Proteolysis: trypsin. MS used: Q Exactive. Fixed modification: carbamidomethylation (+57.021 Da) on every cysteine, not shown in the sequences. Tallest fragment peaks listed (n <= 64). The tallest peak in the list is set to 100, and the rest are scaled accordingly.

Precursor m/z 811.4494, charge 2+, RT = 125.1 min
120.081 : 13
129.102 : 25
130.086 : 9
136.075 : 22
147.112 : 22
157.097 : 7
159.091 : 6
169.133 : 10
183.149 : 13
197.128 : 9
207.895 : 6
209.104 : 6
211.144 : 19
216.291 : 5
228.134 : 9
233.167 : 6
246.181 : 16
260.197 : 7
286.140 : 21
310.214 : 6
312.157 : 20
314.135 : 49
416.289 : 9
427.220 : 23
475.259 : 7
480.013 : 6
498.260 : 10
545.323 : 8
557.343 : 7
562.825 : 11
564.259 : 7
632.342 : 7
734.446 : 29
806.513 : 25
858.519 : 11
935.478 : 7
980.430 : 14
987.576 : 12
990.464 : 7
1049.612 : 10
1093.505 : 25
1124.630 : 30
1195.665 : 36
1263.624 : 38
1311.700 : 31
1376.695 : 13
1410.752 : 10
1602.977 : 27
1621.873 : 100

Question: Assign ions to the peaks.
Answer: y1-H2O (129.102); y1-NH3 (130.086); y1 (147.112); internal AH (209.104); y2 (246.181); a3 (286.140); b3 (314.135); y4 (416.289); b4 (427.220); b5 (498.260); y10++ (562.825); y8 (858.519); b9 (980.430); y9 (987.576); b10 (1093.505); y10 (1124.630); y11 (1195.665); b12 (1263.624); b13 (1376.695); precursor (1621.873)

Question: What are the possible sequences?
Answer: [Acetyl]-GDVLAHESELLGLVK (confidence 90%)

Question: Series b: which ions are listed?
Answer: b3, b4, b5, b9, b10, b12 and b13.